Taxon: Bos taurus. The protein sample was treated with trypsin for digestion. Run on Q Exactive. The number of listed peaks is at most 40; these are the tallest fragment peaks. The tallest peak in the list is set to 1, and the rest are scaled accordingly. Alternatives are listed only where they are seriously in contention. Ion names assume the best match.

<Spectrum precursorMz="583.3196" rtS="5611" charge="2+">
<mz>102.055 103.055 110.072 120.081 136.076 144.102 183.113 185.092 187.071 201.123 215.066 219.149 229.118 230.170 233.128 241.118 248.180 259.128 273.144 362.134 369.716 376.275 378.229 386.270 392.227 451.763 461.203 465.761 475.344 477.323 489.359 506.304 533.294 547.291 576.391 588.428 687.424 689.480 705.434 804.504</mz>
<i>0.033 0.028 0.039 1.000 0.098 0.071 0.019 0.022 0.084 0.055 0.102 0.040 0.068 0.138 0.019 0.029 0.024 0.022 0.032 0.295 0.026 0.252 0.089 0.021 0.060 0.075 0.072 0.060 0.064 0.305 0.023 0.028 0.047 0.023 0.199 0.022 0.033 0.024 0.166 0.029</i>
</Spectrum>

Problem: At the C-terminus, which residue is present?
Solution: Lysine, symbol K.

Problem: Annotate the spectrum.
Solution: 102.055 -> E immonium, 230.170 -> intact tag, 376.275 -> y1, 461.203 -> b4, 489.359 -> y2, 576.391 -> y3, 687.424 -> y4-H2O, 705.434 -> y4

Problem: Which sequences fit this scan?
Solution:
1) AEIM[+15.9949]ESIK[+229.1629] (confidence 0.99)

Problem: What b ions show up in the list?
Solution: b4.